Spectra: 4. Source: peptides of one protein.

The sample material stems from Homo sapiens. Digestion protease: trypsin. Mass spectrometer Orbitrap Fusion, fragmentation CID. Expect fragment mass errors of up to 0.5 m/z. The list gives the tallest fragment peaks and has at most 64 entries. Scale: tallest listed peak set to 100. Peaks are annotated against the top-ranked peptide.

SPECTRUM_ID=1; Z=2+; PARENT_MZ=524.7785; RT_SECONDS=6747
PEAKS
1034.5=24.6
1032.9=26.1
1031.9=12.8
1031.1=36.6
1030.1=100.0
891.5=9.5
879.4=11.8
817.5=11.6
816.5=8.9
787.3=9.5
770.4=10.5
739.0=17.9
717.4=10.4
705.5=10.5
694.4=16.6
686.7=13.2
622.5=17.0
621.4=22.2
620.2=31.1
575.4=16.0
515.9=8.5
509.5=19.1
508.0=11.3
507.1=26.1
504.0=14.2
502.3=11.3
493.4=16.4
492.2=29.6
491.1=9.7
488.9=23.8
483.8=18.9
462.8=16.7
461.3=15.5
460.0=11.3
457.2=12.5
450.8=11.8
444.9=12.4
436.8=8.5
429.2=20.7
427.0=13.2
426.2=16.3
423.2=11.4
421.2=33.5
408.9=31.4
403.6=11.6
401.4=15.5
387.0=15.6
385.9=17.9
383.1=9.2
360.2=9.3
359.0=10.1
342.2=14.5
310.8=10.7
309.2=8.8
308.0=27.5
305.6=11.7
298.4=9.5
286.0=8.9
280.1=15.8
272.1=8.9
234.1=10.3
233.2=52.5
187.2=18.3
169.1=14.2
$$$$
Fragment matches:
- 233.2: y2+
- 429.2: y4+
- 308.0: b2+
- 421.2: b3+
- 492.2: b4+
- 620.2: b5+
- 717.4: b6+
- 816.5: b7+
- 280.1: a2+
- 515.9: prec-H2O++
Leading candidate: C[Carbamidomethyl]FLAQPVTL (confident, 98%)

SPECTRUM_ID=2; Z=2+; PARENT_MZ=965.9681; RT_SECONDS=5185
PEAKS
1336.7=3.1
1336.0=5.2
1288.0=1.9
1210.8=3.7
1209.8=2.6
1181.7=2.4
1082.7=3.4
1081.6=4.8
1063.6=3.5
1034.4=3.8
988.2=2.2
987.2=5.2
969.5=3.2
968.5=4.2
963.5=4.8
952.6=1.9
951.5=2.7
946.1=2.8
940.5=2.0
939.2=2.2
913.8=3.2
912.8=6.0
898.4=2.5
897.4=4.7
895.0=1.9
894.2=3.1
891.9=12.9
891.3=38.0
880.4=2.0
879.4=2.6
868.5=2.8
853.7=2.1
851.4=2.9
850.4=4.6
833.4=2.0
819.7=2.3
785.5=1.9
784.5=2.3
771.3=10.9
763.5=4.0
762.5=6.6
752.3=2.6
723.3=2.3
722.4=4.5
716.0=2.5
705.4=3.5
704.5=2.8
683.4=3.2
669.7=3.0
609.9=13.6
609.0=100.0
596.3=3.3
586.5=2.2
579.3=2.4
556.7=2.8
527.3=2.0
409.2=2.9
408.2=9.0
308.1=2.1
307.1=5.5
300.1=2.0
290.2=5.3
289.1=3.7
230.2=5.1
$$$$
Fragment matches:
- 307.1: y2+
- 408.2: y3+
- 722.4: y6+
- 850.4: y7+
- 963.5: y8+
- 1034.4: y9+
- 300.1: b4+
- 596.3: b7+
- 683.4: b8+
- 784.5: b9+
- 897.4: b10+
- 968.5: b11+
- 1081.6: b12+
- 289.1: y2-H2O+
- 290.2: y2-NH3+
- 705.4: y6-NH3+
- 833.4: y7-NH3+
- 579.3: b7-NH3+
- 879.4: b10-H2O+
- 951.5: b11-NH3+
- 1063.6: b12-H2O+
- 409.2: y3+ 13C
- 723.3: y6+ 13C
- 851.4: y7+ 13C
- 898.4: b10+ 13C
- 952.6: b11-NH3+ 13C
- 969.5: b11+ 13C
- 1082.7: b12+ 13C
Leading candidate: GAGNPQASTLALQSNITQC[Carbamidomethyl] (confident, 99%)

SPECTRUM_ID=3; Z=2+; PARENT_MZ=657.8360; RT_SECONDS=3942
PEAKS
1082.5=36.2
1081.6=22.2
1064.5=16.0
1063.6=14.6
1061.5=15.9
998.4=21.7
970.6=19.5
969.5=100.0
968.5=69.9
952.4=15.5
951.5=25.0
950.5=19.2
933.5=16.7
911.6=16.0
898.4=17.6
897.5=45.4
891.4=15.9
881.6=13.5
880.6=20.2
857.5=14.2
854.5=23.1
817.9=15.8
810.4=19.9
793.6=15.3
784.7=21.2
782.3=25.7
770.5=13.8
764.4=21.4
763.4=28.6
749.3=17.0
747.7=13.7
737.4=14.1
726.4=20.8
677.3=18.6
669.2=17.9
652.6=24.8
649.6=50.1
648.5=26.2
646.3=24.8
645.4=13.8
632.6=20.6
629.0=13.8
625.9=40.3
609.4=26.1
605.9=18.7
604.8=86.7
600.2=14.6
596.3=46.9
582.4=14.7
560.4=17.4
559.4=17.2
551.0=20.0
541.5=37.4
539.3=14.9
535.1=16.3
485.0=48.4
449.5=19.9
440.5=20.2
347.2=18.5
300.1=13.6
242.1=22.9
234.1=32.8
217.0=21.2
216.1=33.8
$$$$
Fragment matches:
- 234.1: y2+
- 347.2: y3+
- 300.1: b4+
- 596.3: b7+
- 897.5: b10+
- 968.5: b11+
- 1081.6: b12+
- 216.1: y2-H2O+
- 950.5: b11-H2O+
- 951.5: b11-NH3+
- 1063.6: b12-H2O+
- 898.4: b10+ 13C
- 952.4: b11-NH3+ 13C
Leading candidate: GAGNPQASTLALQS (confident, 99%)

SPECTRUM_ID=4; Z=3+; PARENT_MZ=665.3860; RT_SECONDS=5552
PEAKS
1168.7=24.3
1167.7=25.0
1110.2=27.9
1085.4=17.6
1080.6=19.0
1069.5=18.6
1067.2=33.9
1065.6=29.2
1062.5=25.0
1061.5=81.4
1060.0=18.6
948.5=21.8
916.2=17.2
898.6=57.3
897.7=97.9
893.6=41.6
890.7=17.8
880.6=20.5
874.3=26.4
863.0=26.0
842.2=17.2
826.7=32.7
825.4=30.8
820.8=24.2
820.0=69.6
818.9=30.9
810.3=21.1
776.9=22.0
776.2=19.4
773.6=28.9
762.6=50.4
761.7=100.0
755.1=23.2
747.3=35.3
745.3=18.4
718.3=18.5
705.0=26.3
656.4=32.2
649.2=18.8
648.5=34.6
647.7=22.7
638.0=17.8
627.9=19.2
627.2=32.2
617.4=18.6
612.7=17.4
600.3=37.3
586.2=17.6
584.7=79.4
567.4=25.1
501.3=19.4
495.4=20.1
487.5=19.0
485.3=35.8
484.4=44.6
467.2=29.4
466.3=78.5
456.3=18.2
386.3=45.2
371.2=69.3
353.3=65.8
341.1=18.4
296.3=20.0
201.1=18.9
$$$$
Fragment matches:
- 386.3: y3+
- 501.3: y4+
- 600.3: y5+
- 747.3: y6+
- 1167.7: y10+
- 584.7: y10++
- 648.5: y11++
- 705.0: y12++
- 818.9: y14++
- 897.7: y16++
- 948.5: y17++
- 201.1: b2+
- 586.2: b6+
- 341.1: b4-H2O+
Leading candidate: VTSAQVIKPPLIFVDPNR (confident, 99%)

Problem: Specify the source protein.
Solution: Treacle protein (TCOF1, Q13428).

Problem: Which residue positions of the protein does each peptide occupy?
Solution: CFLAQPVTL (38-46), VTSAQVIKPPLIFVDPNR (949-966), GAGNPQASTLALQS (1280-1293), GAGNPQASTLALQSNITQC (1280-1298).

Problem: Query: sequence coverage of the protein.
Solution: Out of 1488 residues, 46; that is 3%.